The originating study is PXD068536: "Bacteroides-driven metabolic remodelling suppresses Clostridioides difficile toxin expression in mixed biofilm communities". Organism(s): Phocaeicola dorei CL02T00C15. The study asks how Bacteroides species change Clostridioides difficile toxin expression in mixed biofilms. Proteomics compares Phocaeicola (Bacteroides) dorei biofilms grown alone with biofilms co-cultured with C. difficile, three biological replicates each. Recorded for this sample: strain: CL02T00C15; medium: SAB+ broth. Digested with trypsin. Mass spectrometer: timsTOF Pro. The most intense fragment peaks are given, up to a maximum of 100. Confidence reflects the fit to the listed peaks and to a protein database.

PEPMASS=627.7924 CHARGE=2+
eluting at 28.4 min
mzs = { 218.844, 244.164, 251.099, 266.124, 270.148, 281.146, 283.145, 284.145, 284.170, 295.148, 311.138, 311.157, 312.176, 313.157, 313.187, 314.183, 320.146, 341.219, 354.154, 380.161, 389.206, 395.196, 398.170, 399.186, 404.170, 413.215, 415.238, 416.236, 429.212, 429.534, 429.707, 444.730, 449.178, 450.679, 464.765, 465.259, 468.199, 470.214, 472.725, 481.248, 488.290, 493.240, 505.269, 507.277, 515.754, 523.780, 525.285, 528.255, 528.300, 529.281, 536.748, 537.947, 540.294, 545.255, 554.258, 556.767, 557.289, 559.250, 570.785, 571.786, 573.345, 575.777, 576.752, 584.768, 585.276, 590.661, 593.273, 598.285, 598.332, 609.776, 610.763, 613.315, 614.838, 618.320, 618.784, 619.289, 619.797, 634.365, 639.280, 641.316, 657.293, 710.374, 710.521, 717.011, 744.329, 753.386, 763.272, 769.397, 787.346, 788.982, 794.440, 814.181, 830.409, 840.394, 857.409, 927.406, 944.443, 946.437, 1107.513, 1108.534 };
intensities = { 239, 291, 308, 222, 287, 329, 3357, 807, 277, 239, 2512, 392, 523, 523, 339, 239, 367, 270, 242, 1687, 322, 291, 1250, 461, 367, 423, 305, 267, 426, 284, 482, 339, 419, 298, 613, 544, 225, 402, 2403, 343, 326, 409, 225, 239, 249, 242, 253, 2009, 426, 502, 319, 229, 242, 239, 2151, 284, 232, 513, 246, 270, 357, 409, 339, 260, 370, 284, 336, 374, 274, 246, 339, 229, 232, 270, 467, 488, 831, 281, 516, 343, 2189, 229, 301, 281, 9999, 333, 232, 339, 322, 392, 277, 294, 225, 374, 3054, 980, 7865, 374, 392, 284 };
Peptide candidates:
- FYSISESEHR, very high
Molecular formula: C55H79N15O19; Error: +2.1 ppm; Matched intensity: 64%; Precursor neutral mass: 1253.570 Da; Stretches of unproven order: S7-E8, H9-R10
Marked peaks: a2 at 283.145, y2-NH3 at 295.148, b2 at 311.138, y2 at 312.176, y5-H2O^2 at 320.146, b3-H2O at 380.161, b3 at 398.170, y7^2 at 429.212, y8^2 at 472.725, b4-H2O at 493.240, y4 at 528.255, y9-H2O^2 at 545.255, y9^2 at 554.258, b5 at 598.285, precursor-H2O^2 at 618.784, precursor-H2O^2 isotope at 619.289, y5-H2O at 639.280, y5 at 657.293, y6 at 744.329, y7-NH3 at 840.394, y7 at 857.409, y8-NH3 at 927.406, y8 at 944.443, y9 at 1107.513